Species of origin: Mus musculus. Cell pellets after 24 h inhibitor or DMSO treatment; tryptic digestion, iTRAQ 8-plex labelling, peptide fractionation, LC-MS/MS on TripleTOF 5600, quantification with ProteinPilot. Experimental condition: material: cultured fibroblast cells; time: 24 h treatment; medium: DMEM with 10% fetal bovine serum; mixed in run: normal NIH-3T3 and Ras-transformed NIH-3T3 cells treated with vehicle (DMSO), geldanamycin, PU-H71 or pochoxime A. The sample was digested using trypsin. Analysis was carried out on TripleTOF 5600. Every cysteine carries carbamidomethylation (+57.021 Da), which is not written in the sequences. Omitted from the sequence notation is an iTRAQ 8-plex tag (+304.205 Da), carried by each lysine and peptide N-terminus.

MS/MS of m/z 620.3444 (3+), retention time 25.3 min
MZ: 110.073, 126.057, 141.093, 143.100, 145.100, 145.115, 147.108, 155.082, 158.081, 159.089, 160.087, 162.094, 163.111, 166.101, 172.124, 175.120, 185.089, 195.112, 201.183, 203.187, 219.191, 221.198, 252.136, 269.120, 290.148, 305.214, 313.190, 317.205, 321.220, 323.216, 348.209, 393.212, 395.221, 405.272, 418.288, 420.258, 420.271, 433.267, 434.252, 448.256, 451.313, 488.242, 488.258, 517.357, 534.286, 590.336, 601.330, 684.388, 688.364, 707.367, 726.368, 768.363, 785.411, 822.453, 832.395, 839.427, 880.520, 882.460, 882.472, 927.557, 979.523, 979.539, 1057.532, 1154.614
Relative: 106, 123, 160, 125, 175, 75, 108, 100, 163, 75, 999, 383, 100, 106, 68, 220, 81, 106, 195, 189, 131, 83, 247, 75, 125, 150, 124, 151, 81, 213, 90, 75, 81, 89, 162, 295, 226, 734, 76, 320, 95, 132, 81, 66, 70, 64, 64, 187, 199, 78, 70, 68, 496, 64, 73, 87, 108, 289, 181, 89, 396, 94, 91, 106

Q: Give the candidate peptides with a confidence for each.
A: QPPGPVPPPSLPSER (prob. 0.99)

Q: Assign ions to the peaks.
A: 175.120 [y1], 252.136 [int PPG], 305.214 [intact tag], 393.212 [y7^2], 405.272 [a1], 433.267 [b1], 448.256 [int PPGPV], 488.242 [y4], 601.330 [y5], 684.388 [b4], 688.364 [y6], 785.411 [y7], 880.520 [b6], 882.472 [y8], 979.523 [y9]